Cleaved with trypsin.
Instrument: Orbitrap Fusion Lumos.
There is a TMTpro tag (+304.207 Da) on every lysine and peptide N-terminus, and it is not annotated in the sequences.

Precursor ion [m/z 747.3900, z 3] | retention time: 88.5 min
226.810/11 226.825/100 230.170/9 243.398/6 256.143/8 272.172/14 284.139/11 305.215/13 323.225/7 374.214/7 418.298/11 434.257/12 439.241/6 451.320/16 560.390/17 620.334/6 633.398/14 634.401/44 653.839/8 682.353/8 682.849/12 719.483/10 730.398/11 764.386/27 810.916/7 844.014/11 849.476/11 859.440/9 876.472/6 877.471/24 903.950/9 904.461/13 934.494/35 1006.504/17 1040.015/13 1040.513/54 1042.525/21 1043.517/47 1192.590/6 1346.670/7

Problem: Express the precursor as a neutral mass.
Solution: First m/z − 1.00728, then × 3: 2239.148 Da.

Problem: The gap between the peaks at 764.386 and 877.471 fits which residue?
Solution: The spacing of 113.085 matches leucine or isoleucine (L/I), whose residue mass is 113.084.

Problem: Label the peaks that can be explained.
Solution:
272.172: y2 +PR
374.214: y6^2
876.472: y7 +E
653.839: y10^2 +PWF
682.353: y11^2 +G
810.916: y14^2 +SGL
903.950: y15^2 +W
434.257: b1 +E
620.334: b2 +W
764.386: b4 +SG
877.471: b5 +L
934.494: b6 +G
730.398: y6-NH3
859.440: y7-NH3
1006.504: y8-NH3
1192.590: y9-NH3
1346.670: b9-H2O
849.476: a5
305.215: whole tag
682.849: y11^2 isotope

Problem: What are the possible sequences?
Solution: EWSGLGPWFEATFRPR
Estimated confidence: confident
Alternative assignments: none close

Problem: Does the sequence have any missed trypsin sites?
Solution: There are none.

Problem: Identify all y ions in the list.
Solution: y2, y6, y7, y10, y11, y14 and y15.

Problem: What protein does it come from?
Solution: PLD phosphodiesterase domain-containing protein (Bd1257, Q6MNJ6), residues 105 to 120.